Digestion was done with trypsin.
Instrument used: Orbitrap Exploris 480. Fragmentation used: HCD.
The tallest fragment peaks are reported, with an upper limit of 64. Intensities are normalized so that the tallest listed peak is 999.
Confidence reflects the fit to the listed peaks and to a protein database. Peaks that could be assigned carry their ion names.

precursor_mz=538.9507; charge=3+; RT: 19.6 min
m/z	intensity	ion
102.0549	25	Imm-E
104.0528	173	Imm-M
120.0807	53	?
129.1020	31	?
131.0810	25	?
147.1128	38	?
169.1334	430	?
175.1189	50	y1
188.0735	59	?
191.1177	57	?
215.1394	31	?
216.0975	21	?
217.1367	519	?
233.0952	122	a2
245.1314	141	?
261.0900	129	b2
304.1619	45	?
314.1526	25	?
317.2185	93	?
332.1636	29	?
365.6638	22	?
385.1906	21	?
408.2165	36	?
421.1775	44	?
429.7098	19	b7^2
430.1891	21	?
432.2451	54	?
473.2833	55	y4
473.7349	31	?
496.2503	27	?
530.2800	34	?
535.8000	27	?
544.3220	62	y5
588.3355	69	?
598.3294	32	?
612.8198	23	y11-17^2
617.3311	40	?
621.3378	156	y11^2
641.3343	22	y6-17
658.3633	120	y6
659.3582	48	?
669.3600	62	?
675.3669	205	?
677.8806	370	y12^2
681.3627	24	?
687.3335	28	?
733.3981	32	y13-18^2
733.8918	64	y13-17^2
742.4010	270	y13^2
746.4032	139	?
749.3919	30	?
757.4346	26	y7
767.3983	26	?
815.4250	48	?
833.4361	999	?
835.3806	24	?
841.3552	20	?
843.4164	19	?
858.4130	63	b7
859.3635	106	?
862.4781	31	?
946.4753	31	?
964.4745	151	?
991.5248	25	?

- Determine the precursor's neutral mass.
  1613.830 Da [(m/z − 1.00728) × 3].

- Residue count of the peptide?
  14 residues in total.

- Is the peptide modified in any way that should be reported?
  No, none.

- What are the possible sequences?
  {"MEIARQEVNANLAR": "99%"}

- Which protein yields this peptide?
  Band 7 protein (Amuc_1175, B2URB5), residues 255 to 268.